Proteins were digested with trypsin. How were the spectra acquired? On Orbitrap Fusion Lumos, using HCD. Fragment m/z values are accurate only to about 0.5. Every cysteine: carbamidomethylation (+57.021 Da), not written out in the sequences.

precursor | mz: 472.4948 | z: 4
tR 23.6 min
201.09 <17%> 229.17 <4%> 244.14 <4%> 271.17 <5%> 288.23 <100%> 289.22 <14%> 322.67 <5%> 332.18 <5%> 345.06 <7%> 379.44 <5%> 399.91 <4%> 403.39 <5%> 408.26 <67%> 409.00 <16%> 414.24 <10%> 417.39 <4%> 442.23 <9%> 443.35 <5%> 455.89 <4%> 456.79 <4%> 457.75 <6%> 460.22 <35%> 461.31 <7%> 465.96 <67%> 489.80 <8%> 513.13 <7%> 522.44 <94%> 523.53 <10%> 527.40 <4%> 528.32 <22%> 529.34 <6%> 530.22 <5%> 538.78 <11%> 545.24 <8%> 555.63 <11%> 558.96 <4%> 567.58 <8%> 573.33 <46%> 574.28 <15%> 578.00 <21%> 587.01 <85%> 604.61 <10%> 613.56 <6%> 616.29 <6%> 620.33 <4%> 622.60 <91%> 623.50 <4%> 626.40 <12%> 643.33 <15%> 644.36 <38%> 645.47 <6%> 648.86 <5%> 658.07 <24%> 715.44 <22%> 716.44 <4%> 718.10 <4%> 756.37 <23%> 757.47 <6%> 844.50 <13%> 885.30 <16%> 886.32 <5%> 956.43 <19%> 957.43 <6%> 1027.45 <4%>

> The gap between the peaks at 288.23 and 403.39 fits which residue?
The peaks are 115.16 apart, matching aspartate (D) with residue mass 115.03.

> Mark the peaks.
y2 at 288.23, y9^2 at 522.44, y11^2 at 622.60, y10^2 at 587.01, y7^2 at 408.26, y8^2 at 465.96, b5 at 573.33, b6 at 644.36, b4 at 460.22, y12^2 at 658.07, b7 at 715.44, y10-H2O^2 at 578.00, b5+i at 574.28, b8 at 844.50, b6-H2O at 626.40, b4-H2O at 442.23, b3 at 345.06, b4+i at 461.31, b6+i at 645.47, y3 at 403.39, y12-H2O^2 at 648.86, b6^2 at 322.67, b7+i at 716.44, y8-H2O^2 at 456.79

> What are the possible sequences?
KTDDLAAELDGAQRDLR, 99%